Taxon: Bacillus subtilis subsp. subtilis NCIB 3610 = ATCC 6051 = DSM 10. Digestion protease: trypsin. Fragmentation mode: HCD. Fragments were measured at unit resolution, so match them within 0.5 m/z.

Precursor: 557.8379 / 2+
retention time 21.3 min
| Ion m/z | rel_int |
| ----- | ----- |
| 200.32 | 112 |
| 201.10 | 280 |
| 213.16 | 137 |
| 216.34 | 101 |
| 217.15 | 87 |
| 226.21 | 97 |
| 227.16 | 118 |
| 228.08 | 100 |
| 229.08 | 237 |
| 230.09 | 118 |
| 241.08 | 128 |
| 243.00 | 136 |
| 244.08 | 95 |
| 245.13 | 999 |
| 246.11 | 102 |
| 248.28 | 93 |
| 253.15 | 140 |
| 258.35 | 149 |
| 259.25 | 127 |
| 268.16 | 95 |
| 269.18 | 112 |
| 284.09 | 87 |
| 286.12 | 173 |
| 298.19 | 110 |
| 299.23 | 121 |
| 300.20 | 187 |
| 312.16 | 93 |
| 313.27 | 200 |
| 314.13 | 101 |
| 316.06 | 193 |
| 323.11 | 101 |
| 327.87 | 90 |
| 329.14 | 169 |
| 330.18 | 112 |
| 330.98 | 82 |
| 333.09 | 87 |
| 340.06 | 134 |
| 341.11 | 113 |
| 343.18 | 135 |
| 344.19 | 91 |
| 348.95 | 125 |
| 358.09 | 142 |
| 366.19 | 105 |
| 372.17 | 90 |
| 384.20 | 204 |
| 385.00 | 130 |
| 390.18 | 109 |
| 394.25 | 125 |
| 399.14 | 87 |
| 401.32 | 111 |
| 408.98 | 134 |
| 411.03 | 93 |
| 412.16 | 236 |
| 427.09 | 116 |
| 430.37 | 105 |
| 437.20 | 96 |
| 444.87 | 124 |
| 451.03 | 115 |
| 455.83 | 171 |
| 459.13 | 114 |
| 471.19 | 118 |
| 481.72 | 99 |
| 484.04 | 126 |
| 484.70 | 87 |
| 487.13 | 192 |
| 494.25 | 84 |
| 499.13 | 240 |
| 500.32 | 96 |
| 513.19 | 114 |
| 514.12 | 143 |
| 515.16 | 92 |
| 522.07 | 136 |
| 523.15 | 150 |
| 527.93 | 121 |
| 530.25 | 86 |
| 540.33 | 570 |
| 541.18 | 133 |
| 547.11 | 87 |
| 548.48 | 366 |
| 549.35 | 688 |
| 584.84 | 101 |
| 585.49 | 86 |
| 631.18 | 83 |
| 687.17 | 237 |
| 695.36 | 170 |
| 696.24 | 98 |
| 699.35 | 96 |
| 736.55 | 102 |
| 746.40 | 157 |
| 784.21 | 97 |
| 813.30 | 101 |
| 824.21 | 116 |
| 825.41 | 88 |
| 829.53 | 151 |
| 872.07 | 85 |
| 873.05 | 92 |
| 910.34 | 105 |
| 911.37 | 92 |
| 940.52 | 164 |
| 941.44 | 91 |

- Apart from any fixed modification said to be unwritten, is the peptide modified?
  No, none.

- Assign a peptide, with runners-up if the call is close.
  REVSLNIKR
P(correct): 0.85

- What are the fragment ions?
    548.48 p-18^2+
  286.12 b(2)
  940.52 b(8)
  829.53 y(7)
  269.18 b(2)-17
  699.35 b(6)
  268.16 b(2)-18
  941.44 b(8) 13C
  530.25 y(4)

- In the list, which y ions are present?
  y4 and y7.

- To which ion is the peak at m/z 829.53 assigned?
  m/z 829.53, ion y(7), the last 7 residues (VSLNIKR), charge 1+.

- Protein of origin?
  Small ribosomal subunit protein uS13 (rpsM, P20282), residues 71 to 79.

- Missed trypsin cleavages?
  Missed cleavages: 2; C-terminal to R1 and K8.